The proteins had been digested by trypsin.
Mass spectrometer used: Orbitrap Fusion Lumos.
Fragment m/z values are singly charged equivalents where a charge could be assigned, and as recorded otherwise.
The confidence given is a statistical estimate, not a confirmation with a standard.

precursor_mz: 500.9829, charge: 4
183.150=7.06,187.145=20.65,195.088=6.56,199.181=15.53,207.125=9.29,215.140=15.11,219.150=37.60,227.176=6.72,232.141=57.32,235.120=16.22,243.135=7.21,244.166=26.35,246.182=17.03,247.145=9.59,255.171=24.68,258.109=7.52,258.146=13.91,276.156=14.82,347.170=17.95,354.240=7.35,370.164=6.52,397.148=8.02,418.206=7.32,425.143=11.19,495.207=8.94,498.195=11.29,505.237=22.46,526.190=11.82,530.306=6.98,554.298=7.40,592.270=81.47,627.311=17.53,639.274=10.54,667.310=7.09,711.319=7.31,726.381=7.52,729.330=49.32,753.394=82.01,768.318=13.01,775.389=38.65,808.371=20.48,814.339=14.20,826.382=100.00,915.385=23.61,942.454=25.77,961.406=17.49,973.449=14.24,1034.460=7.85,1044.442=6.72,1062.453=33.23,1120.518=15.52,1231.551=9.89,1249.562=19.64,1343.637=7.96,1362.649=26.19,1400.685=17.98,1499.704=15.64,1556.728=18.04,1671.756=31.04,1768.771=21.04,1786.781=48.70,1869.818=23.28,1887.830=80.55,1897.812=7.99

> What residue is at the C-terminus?
The residue is arginine (R).

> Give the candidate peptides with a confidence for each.
LTDDGHLEFFPHSSAN[Deamidated]GR (0.99)

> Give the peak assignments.
a2 187.15
internal-GH 195.09
internal-PH-CO 207.13
b2 215.14
y2 232.14
internal-PH 235.12
internal-LE 243.14
y3 347.17
y4 418.21
internal-DDGH 425.14
y5 505.24
y6 592.27
b6 639.27
y7-H2O 711.32
y7 729.33
y8-H2O 808.37
y8 826.38
y9 973.45
y10 1120.52
y11-H2O 1231.55
y11 1249.56
y12 1362.65
y13 1499.70
y14 1556.73
y15 1671.76
y16-H2O 1768.77
y16 1786.78
y17-H2O 1869.82
y17 1887.83

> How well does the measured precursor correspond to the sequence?
The m/z should be 500.9829 in theory, so the error is 0.0 ppm.

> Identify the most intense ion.
m/z: 826.382 | Ion: y8 | Description: the last 8 residues (PHSSANGR), charge 1+

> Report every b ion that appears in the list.
b2 and b6.

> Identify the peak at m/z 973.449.
Ion: y9. m/z: 973.449. Corresponds to the last 9 residues (FPHSSANGR), charge 1+.